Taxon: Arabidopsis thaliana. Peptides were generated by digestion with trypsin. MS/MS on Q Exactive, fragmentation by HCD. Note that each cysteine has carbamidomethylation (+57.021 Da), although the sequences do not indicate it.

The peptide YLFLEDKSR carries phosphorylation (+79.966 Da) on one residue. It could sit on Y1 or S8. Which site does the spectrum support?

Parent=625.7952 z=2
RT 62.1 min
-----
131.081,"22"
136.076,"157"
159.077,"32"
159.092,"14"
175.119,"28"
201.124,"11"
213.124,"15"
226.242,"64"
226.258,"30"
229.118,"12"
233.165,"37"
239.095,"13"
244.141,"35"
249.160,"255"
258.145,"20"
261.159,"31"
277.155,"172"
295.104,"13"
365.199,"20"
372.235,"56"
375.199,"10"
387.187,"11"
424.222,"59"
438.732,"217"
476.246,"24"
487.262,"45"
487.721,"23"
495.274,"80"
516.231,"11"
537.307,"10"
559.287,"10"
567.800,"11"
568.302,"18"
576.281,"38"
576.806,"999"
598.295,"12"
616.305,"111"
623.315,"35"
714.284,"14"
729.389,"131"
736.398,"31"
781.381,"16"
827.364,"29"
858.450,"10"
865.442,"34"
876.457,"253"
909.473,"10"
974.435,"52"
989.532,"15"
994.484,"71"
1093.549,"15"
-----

Looking at b2 at 277.155, b3 at 424.222 and y7 at 974.435, the match is with S8, not with Y1. The peptide is YLFLEDKS(+79.97)R, with the modification on S8.

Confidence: near certain, 99%
Peak labels: 136.076 is imm(Y); 175.119 is y1; 233.165 is int(LF-28); 244.141 is y2-98; 249.160 is a2; 261.159 is int(LF); 277.155 is b2; 365.199 is y6-98^2; 372.235 is y3-98; 424.222 is b3; 438.732 is y7-98^2; 487.262 is y4-98; 487.721 is y7^2; 495.274 is y8-98^2; 537.307 is b4; 576.806 is precursor-98^2; 616.305 is y5-98; 714.284 is y5; 729.389 is y6-98; 781.381 is b6; 827.364 is y6; 876.457 is y7-98; 909.473 is b7; 974.435 is y7
Looks chimeric with: SAVEELFTNNK/2 at m/z 626.31, with 159.077 is b2; 258.145 is b3; 375.199 is y3; 387.187 is b4; 476.246 is y4; 516.231 is b5; 623.315 is y5; 736.398 is y6; 865.442 is y7; 994.484 is y8; 1093.549 is y9